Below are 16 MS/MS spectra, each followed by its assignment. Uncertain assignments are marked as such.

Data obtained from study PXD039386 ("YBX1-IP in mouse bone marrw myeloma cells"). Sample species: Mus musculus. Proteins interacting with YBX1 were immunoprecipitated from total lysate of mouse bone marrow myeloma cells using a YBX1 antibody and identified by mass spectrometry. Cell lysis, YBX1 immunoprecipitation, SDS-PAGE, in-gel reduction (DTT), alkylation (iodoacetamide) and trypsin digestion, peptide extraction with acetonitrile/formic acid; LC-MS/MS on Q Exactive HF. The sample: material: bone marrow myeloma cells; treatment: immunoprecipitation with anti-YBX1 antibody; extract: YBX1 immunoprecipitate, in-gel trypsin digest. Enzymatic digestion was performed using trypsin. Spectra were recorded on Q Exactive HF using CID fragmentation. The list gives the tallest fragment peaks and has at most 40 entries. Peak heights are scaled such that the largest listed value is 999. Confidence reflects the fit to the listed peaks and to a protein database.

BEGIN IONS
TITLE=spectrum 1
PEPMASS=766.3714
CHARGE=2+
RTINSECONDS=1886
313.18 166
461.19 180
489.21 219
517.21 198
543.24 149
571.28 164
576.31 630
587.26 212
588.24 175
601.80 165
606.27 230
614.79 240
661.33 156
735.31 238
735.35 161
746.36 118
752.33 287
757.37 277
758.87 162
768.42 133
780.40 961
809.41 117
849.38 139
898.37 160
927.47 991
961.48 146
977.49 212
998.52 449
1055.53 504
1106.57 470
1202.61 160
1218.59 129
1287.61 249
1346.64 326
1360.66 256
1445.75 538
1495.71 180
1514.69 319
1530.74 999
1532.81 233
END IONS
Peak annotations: 576.31 = y6; 780.40 = y8 +GF; 927.47 = y9 +F; 998.52 = y10 +A; 1055.53 = y11 +G; 1202.61 = y12 +F; 601.80 = y12++; 1360.66 = y14 +TG; 752.33 = b8; 517.21 = b6-NH3; 587.26 = b7-H2O; 588.24 = b7-NH3; 735.31 = b8-NH3; 757.37 = prec-H2O++
Likeliest peptide: GNTGFGAFGFGSSGIR
Chance of being right: 90%
Other possibilities: none in contention
Intensity explained: 47%

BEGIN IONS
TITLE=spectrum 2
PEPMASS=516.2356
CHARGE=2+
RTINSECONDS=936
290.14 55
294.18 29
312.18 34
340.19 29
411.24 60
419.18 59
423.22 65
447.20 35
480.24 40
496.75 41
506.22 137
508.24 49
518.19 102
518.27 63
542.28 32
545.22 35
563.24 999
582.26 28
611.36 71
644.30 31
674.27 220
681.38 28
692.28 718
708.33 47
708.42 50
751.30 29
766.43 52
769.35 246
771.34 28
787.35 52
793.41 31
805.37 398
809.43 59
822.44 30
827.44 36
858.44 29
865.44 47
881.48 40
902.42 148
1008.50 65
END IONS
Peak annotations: 290.14 = y2 +DR; 419.18 = y3 +E; 506.22 = y4 +S; 563.24 = y5 +G; 692.28 = y6 +E; 805.37 = y7 +L; 902.42 = y8 +P; 340.19 = b3 +EPL; 674.27 = y6-H2O; 787.35 = y7-H2O; 508.24 = b5-H2O
Likeliest peptide: EPLEGSEDR
Chance of being right: 99%
Other possibilities: none in contention
Intensity explained: 66%

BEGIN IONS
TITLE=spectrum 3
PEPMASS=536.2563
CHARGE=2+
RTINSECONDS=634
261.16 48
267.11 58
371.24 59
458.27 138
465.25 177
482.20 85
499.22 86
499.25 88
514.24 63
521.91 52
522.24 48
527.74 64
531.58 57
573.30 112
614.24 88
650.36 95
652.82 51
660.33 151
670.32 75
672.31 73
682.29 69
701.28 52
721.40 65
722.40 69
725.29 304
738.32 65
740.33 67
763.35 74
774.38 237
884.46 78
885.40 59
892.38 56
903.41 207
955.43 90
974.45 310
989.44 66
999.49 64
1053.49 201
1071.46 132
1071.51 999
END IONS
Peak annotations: 371.24 = y3 +PVR; 458.27 = y4 +S; 573.30 = y5 +D; 660.33 = y6 +S; 774.38 = y7 +N; 903.41 = y8 +E; 974.45 = y9 +A; 499.22 = b5; 614.24 = b6 +D; 701.28 = b7 +S; 885.40 = y8-H2O; 527.74 = prec-NH3++; 1071.51 = prec
Likeliest peptide: PAENSDSPVR
Chance of being right: 99%
Other possibilities: none in contention
Intensity explained: 52%

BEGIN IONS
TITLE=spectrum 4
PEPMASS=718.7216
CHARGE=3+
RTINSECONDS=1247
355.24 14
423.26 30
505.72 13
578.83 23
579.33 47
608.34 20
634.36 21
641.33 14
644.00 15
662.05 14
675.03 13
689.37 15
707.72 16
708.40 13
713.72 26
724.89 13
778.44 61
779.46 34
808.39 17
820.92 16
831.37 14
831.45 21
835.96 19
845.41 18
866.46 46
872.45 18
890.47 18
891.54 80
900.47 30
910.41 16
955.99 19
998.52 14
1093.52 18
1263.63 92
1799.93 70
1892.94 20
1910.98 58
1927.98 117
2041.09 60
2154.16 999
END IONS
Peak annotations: 423.26 = y3 +YLK; 608.34 = y5 +NA; 778.44 = y7 +AV; 891.54 = y8 +L; 578.83 = y10++ +HQ; 835.96 = y14++; 1799.93 = y15 +E; 900.47 = y15++; 1927.98 = y16 +Q; 2041.09 = y17 +L; 355.24 = b3 +ILQ; 998.52 = b8; 1263.63 = b10 +HQ; 866.46 = b15++; 634.36 = y11-NH3++; 1910.98 = y16-NH3; 955.99 = y16-NH3++; 2154.16 = prec
Likeliest peptide: ILQEKEEQHQLAVNAYLK
Chance of being right: 99%
Other possibilities: none in contention
Intensity explained: 81%

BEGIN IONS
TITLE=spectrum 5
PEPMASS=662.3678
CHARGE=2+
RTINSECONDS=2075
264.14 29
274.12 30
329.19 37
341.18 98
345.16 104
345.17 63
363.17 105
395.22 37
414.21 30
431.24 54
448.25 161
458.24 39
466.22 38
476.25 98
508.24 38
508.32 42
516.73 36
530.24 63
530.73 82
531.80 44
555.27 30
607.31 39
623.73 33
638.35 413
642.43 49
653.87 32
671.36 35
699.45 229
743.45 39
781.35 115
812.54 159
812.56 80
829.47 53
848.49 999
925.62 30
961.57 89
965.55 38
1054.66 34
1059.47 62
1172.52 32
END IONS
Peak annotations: 341.18 = y3 +PD(-18.01)K; 638.35 = y6 +PSL; 848.49 = y8 +PI; 961.57 = y9 +I; 363.17 = b4; 476.25 = b5 +I; 345.16 = b4-H2O; 458.24 = b5-H2O; 965.55 = b10-H2O; 264.14 = a3; 448.25 = a5; 508.32 = internal PIPSL
Likeliest peptide: FGSAIPIPSLPD(-18.01)K
Chance of being right: 35%
Other possibilities: none in contention

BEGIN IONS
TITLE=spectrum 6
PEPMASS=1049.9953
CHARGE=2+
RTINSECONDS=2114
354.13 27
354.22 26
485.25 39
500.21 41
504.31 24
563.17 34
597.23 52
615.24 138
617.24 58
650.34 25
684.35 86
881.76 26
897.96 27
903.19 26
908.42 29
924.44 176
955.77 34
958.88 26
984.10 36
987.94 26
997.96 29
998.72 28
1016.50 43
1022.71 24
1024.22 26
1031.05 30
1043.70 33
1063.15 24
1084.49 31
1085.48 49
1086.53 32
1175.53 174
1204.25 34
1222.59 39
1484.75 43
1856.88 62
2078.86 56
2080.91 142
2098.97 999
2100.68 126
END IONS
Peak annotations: 485.25 = y3 +YFR; 684.35 = y5 +QA; 1175.53 = y9; 1484.75 = y12 +PLV; 500.21 = b4; 615.24 = b5 +D; 924.44 = b8 +PLV; 1084.49 = b9 +C(+57.02); 354.13 = b3-H2O; 597.23 = b5-H2O; 2098.97 = prec
Likeliest peptide: N(+0.98)QQQDPLVC(+57.02)PAYQAYFR
Chance of being right: 30%
Other possibilities: NQQQ(+0.98)DPLVC(+57.02)PAYQAYFR (30%); NQQ(+0.98)QDPLVC(+57.02)PAYQAYFR (25%)
Positional isomers that this scan does not fully resolve.

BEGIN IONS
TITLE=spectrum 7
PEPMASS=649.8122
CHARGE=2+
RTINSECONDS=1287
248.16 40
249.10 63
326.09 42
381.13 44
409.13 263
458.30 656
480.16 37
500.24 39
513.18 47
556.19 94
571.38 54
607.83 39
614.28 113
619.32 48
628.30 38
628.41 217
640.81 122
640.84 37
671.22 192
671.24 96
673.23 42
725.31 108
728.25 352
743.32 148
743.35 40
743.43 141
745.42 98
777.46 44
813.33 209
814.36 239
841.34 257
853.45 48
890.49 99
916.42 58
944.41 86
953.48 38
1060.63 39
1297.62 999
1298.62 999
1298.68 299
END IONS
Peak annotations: 248.16 = y2 +TK; 458.30 = y4 +PI; 571.38 = y5 +I; 628.41 = y6 +G; 743.43 = y7 +D; 890.49 = y8 +F; 249.10 = b2 +(-18.01)-EH; 409.13 = b3 +C(+57.02); 556.19 = b4 +F; 671.22 = b5 +D; 728.25 = b6 +G; 841.34 = b7 +I; 381.13 = a3; 813.33 = a7; 640.81 = prec-H2O++; 1298.62 = prec
Likeliest peptide: (-18.01)-EHC(+57.02)FDGIPITK
Chance of being right: 70%
Other possibilities: none in contention

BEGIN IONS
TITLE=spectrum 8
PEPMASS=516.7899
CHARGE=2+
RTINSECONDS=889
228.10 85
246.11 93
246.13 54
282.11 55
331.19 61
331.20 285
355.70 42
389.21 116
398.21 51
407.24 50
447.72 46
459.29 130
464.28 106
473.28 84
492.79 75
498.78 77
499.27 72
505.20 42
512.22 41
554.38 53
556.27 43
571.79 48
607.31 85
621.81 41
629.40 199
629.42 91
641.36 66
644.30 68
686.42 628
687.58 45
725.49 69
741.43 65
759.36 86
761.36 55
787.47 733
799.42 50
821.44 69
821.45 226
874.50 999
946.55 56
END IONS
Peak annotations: 331.20 = y3 +PSK; 459.29 = y4 +K; 629.40 = y6 +GL; 686.42 = y7 +G; 787.47 = y8 +T; 874.50 = y9 +S; 473.28 = y10++ +A; 246.11 = b3 +SAS; 799.42 = b9; 554.38 = y5-H2O; 228.10 = b3-H2O; 556.27 = b7-H2O
Likeliest peptide: SASTGGLKPSK
Chance of being right: 99%
Other possibilities: none in contention
Intensity explained: 63%

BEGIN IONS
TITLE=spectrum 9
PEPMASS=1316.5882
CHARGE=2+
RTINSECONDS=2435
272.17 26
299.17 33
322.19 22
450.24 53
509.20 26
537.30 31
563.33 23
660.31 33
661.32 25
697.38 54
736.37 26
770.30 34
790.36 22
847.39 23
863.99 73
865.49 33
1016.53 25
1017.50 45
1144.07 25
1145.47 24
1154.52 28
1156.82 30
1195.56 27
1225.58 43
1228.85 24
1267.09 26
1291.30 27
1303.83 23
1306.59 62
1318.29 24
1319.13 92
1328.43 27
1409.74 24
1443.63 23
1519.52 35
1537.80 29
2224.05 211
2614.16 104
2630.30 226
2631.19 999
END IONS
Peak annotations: 322.19 = y2 +FR; 450.24 = y3 +Q; 563.33 = y4 +L; 1154.52 = b10
Likeliest peptide: ETDYVLNN(+0.98)GFNPC(+57.02)WEQTLQFR
Chance of being right: 40%
Other possibilities: ETDYVLN(+0.98)NGFNPC(+57.02)WEQTLQFR (10%)
Positional isomers that this scan does not fully resolve.

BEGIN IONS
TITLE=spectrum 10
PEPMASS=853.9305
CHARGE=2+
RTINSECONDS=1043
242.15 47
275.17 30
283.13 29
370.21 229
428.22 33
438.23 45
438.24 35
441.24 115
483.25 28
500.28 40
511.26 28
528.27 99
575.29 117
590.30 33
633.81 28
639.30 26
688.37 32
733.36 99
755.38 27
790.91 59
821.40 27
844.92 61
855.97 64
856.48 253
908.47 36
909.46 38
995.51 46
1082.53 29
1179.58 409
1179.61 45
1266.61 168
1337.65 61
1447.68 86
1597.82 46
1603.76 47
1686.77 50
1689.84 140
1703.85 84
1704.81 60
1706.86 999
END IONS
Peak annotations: 275.17 = y2 +QK; 438.24 = y3 +Y; 575.29 = y4 +H; 688.37 = y5 +L; 908.47 = y7 +GY; 995.51 = y8 +S; 1082.53 = y9 +S; 1179.58 = y10 +P; 590.30 = y10++; 1266.61 = y11 +S; 633.81 = y11++; 1337.65 = y12 +A; 733.36 = y13++ +Q; 242.15 = b2 +(+57.02)-AL; 370.21 = b3 +Q; 441.24 = b4 +A; 528.27 = b5 +S; 1447.68 = y13-H2O; 511.26 = b5-NH3; 500.28 = a5; 844.92 = prec-H2O++; 1706.86 = prec; 909.46 = y7 13C
Likeliest peptide: (+57.02)-ALQASPSSGYLHYQK
Chance of being right: 70%
Other possibilities: none in contention

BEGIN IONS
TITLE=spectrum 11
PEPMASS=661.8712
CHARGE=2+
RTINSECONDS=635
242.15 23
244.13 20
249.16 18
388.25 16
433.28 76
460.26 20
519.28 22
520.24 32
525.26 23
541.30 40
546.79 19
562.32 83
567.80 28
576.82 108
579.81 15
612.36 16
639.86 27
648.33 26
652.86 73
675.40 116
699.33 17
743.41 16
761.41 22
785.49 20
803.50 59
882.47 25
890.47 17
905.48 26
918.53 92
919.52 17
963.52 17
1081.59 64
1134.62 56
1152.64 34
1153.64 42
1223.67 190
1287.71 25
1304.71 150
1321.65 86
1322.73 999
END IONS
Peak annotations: 433.28 = y3 +K(+57.02)TK; 562.32 = y4 +E; 675.40 = y5 +L; 803.50 = y6 +K; 918.53 = y7 +D; 1081.59 = y8 +Y; 541.30 = y8++; 1152.64 = y9 +A; 576.82 = y9++; 1223.67 = y10 +A; 242.15 = b3 +VAA; 520.24 = b5 +YD; 648.33 = b6 +K; 761.41 = b7 +L; 890.47 = b8 +E; 785.49 = y6-H2O; 1134.62 = y9-H2O; 743.41 = b7-H2O; 579.81 = b10-H2O++; 652.86 = prec-H2O++; 1322.73 = prec; 244.13 = internal DK
Likeliest peptide: VAAYDKLEK(+57.02)TK
Chance of being right: 65%
Other possibilities: VAAYDKLEKTK(+57.02) (5%)
Positional isomers that this scan does not fully resolve.

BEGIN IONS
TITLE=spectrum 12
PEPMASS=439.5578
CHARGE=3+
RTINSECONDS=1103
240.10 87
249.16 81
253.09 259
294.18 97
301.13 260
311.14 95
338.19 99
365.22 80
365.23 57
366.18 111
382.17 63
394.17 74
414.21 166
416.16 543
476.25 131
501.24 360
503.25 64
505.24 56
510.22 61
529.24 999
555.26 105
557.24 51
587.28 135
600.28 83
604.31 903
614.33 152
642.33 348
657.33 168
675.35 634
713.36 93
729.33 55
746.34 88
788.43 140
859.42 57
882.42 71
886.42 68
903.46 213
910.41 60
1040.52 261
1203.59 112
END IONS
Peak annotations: 294.18 = y2 +FK; 365.22 = y3 +A; 476.25 = y4 +Q(-17.03); 604.31 = y5 +Q; 675.35 = y6 +A; 788.43 = y7 +I; 903.46 = y8 +D; 1040.52 = y9 +H; 1203.59 = y10 +Y; 414.21 = b3 +LYH; 529.24 = b4 +D; 642.33 = b5 +I; 713.36 = b6 +A; 587.28 = y5-NH3; 886.42 = y8-NH3; 503.25 = b9-H2O++; 249.16 = a2; 501.24 = a4; 614.33 = a5; 240.10 = internal QQ(-17.03); 253.09 = internal HD; 301.13 = internal YH; 311.14 = internal AQQ(-17.03); 366.18 = internal HDI; 382.17 = internal AQQ(-17.03)A; 416.16 = internal YHD
Likeliest peptide: LYHDIAQQ(-17.03)AFK
Chance of being right: 50%
Other possibilities: LYHDIAQ(-17.03)QAFK (25%)
Positional isomers that this scan does not fully resolve.

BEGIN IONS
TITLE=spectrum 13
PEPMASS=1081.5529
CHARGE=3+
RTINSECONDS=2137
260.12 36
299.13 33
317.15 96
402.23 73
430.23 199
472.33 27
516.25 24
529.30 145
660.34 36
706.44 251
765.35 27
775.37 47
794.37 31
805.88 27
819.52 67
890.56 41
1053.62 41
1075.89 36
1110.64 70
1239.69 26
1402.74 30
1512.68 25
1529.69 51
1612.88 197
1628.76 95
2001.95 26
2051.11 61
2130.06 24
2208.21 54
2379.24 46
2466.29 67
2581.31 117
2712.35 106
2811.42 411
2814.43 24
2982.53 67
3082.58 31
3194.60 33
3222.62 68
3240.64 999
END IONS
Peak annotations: 1402.74 = y13; 1612.88 = y15 +PL; 1529.69 = b14; 765.35 = b14++; 1628.76 = b15 +V; 1512.68 = b14-NH3; 805.88 = b15-H2O++; 3240.64 = prec
Likeliest peptide: MAPHSEDKSGDFLNVPLEQNKVIAGAVMSR selected as M+2
Chance of being right: 60%
Other possibilities: none in contention

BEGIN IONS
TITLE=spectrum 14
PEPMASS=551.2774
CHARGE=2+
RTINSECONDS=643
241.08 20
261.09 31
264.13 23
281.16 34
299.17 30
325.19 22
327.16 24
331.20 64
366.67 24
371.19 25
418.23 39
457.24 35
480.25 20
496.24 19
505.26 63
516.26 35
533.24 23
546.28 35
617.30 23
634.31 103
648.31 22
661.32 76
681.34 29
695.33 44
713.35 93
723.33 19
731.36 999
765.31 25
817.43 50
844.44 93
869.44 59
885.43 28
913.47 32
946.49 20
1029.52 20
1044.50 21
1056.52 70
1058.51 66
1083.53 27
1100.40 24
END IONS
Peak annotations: 331.20 = y3 +PSK; 418.23 = y4 +S; 505.26 = y5 +S; 634.31 = y6 +E; 731.36 = y7 +P; 844.44 = y8 +L; 913.47 = y9 +S(-18.01); 457.24 = y9++; 371.19 = b4; 713.35 = y7-H2O
Likeliest peptide: TSS(-18.01)LPESSPSK
Chance of being right: 60%
Other possibilities: T(-18.01)SSLPESSPSK (15%); TS(-18.01)SLPESSPSK (10%)
Positional isomers that this scan does not fully resolve.

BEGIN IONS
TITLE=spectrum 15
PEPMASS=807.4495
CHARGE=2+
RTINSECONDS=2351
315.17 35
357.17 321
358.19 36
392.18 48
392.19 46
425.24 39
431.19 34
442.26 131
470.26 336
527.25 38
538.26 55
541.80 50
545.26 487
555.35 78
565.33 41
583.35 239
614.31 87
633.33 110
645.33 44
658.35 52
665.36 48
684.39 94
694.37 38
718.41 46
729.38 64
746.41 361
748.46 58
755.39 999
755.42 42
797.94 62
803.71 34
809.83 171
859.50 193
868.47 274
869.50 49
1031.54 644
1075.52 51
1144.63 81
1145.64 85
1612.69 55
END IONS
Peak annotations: 545.26 = y4; 658.35 = y5 +L; 755.39 = y6 +P; 868.47 = y7 +I; 1031.54 = y8 +Y; 1144.63 = y9 +I; 357.17 = b3 +LDQ; 470.26 = b4 +L; 583.35 = b5 +I; 746.41 = b6 +Y; 859.50 = b7 +I; 315.17 = y2-H2O; 527.25 = y4-H2O; 684.39 = y11-H2O++; 565.33 = b5-H2O; 729.38 = b6-NH3; 555.35 = a5; 718.41 = a6; 1145.64 = y9 13C
Likeliest peptide: LDQLIYIPLPDE(+57.02)K
Chance of being right: 55%
Other possibilities: LDQLIYIPLPDEK(+57.02) (10%); LDQLIYIPLPD(+57.02)EK (10%)
Positional isomers that this scan does not fully resolve.

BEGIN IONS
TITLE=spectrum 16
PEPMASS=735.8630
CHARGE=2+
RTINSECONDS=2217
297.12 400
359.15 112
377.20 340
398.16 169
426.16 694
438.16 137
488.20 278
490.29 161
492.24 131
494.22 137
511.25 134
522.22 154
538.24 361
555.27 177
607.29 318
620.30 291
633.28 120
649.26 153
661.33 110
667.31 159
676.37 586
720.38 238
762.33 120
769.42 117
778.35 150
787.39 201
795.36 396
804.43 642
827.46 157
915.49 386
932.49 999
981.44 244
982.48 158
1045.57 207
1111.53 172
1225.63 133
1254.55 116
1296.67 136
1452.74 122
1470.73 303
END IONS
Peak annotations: 377.20 = y3 +TEK; 490.29 = y4 +I; 676.37 = y5 +W; 804.43 = y6 +Q; 932.49 = y7 +Q; 1045.57 = y8 +L; 297.12 = b3 +(-18.01)-EAN; 426.16 = b4 +E; 667.31 = b6 +LQ; 795.36 = b7 +Q; 981.44 = b8 +W; 787.39 = y6-NH3; 522.22 = b5-NH3; 398.16 = a4; 1470.73 = prec
Likeliest peptide: (-18.01)-EANELQQWITEK
Chance of being right: 75%
Other possibilities: none in contention